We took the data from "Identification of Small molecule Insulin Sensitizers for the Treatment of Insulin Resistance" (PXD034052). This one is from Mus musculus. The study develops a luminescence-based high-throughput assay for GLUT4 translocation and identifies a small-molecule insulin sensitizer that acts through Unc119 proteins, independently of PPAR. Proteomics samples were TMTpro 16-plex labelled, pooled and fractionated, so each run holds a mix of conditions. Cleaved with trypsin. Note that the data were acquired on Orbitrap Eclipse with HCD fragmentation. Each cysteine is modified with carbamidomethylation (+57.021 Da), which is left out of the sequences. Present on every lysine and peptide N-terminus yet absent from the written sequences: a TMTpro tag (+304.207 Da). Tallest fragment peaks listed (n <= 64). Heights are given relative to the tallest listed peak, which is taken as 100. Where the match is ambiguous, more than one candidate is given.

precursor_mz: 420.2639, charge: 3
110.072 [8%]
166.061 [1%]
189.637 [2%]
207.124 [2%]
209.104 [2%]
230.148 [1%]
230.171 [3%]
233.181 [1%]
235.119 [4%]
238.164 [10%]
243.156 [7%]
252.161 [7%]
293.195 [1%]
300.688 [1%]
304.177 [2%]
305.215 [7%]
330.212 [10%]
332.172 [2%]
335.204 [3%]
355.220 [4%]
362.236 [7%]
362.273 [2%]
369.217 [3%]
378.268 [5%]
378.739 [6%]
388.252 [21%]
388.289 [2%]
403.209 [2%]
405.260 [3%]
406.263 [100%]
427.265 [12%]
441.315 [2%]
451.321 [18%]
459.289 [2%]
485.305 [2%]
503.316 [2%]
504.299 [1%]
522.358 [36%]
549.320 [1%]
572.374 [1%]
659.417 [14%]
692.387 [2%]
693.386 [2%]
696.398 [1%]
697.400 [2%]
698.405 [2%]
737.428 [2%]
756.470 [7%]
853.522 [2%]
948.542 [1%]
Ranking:
  TPPIMGIII | tentative
Labelled peaks: 305.215 = cleaved tag; 378.268 = a1+; 406.263 = b1+; 485.305 = b2-H2O+; 503.316 = b2+; 572.374 = a3+; 659.417 = y6+; 756.470 = y7+; 853.522 = y8+